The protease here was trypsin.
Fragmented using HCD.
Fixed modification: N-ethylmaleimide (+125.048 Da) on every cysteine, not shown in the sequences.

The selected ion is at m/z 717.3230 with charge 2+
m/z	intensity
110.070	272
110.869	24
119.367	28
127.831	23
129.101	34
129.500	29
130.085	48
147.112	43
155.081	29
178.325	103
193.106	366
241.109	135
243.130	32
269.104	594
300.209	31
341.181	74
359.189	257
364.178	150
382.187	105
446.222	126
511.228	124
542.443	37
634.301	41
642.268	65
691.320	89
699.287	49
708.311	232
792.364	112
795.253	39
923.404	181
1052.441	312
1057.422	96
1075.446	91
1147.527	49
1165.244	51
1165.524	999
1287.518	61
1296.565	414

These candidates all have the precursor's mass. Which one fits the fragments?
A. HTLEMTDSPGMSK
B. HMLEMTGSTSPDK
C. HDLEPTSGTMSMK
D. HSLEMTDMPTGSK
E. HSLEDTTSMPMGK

B

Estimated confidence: 0.99
Interpreted peaks:
110.07: imm. H
129.10: y1-H2O
130.09: y1-NH3
147.11: y1
241.11: a2
243.13: int(LE)
269.10: b2
341.18: y3-H2O
359.19: y3
364.18: b3-H2O
382.19: b3
446.22: y4
511.23: b4
634.30: y6
642.27: b5
691.32: y7
708.31: precursor-H2O 2+
792.36: y8
923.40: y9
1052.44: y10
1057.42: b10-H2O
1075.45: b10
1147.53: y11-H2O
1165.52: y11
1287.52: b12
1296.57: y12